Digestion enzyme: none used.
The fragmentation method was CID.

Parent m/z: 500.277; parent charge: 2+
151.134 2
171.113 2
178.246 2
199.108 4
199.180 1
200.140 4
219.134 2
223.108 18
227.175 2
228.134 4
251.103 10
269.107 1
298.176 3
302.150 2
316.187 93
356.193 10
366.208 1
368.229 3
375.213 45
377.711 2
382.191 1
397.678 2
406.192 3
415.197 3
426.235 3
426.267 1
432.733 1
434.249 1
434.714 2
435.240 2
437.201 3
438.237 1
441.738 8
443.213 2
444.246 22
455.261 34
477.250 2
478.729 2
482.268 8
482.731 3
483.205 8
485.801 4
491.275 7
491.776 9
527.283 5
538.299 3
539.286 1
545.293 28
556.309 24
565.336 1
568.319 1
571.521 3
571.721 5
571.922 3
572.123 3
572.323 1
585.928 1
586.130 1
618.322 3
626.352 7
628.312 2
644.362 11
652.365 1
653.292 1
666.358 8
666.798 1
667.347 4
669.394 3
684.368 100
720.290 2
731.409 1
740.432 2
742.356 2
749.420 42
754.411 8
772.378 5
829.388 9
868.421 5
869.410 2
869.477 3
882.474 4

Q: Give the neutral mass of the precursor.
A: 998.539 Da, which is the difference m/z − 1.00728 multiplied by 2.

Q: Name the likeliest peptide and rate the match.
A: NLQVTQPTV
Confidence: 0.99

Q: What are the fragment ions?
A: 171.113: int. PT-CO, 199.108: int. PT, 200.140: a2+, 219.134: y2+, 228.134: b2+, 298.176: y3-H2O+, 316.187: y3+, 356.193: b3+, 426.235: y4-H2O+, 438.237: b4-NH3+, 444.246: y4+, 455.261: b4+, 491.275: prec-H2O++, 527.283: y5-H2O+, 538.299: b5-H2O+, 539.286: b5-NH3+, 545.293: y5+, 556.309: b5+, 626.352: y6-H2O+, 644.362: y6+, 666.358: b6-H2O+, 667.347: b6-NH3+, 684.368: b6+, 754.411: y7-H2O+, 882.474: b8+
Probable co-eluting peptide: SYPSAFSKL, 2+, precursor 500.26. Ions: 251.103: b2+, 565.336: y5+, 652.365: y6+, 653.292: b6+, 749.420: y7+, 868.421: b8+